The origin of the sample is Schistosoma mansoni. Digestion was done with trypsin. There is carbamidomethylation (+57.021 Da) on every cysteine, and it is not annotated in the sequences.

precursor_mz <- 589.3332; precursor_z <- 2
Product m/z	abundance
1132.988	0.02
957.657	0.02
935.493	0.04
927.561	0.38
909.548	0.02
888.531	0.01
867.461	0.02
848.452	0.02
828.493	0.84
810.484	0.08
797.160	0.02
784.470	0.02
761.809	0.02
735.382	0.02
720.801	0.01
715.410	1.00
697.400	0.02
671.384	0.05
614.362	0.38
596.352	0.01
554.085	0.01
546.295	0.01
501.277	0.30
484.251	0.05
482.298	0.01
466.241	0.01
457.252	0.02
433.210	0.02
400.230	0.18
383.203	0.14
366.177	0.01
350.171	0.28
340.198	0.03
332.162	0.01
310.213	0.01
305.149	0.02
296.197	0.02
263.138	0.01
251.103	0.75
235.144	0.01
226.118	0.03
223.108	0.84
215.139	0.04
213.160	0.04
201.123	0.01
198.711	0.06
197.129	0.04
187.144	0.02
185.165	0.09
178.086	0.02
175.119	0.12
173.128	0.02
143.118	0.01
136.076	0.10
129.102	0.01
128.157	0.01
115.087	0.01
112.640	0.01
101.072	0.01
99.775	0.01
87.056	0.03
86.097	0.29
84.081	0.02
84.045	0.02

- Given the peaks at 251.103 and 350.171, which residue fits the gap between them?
  Gap of 99.068 observed, consistent with residue mass 99.068 for valine (V).

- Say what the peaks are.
  y1 +R 175.119, y3 +PQ 400.230, y4 +T 501.277, y5 +I 614.362, y6 +T 715.410, y7 +L 828.493, y8 +V 927.561, b2 +SY 251.103, b3 +V 350.171, y3-NH3 383.203, y4-NH3 484.251, y5-H2O 596.352, y6-H2O 697.400, y7-H2O 810.484, y8-H2O 909.548, b3-H2O 332.162, b5-H2O 546.295, a2 223.108, VL-CO internal 185.165, LT-CO internal 187.144, LT-H2O internal 197.129, VL internal 213.160, LT internal 215.139, PQ internal 226.118, YV-CO internal 235.144, YV internal 263.138, immonium Q-NH3 84.045, immonium L/I 86.097, immonium Q 101.072, immonium Y 136.076

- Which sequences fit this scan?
  SYVLTITPQR
Posterior probability: 0.99

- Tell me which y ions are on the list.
  y1, y3, y4, y5, y6, y7 and y8.